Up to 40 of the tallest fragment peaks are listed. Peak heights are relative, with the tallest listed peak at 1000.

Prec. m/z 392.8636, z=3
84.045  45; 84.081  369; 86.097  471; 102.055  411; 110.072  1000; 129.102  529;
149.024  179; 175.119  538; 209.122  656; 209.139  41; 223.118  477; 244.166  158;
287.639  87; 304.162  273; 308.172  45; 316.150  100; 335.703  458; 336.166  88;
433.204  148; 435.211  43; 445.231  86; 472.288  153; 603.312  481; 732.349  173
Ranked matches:
- HVAHEGLEER (99%)
Error: +0.5 ppm
Matched intensity: 63%
Bond coverage: 7 of 9
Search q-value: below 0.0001
Source protein: DNA polymerase III subunit alpha (dnaEA, Q88MG5)
Location: 294-303
Species: Pseudomonas putida
Observed mass: 1175.569 Da
Assignments: y1 = 175.119, y2 = 304.162, y3 = 433.204, y5 = 603.312, y6 = 732.349, y7(2+) = 435.211, b3 = 308.172, b4 = 445.231, b4(2+) = 223.118, b5(2+) = 287.639, b6(2+) = 316.150, a2 = 209.139, imm. E-H2O = 84.045, imm. L/I = 86.097, imm. E = 102.055, imm. H = 110.072

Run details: Derived from Pseudomonas putida KT2440. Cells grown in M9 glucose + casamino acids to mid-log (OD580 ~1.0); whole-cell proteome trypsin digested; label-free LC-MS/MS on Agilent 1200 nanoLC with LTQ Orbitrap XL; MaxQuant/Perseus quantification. Sample details: strain: PaW85 (KT2440 isogenic); material: whole cells; genotype: wild type; medium: M9 glucose + casamino acids; time: mid-log phase. Digested with trypsin. Spectrometer: LTQ Orbitrap XL.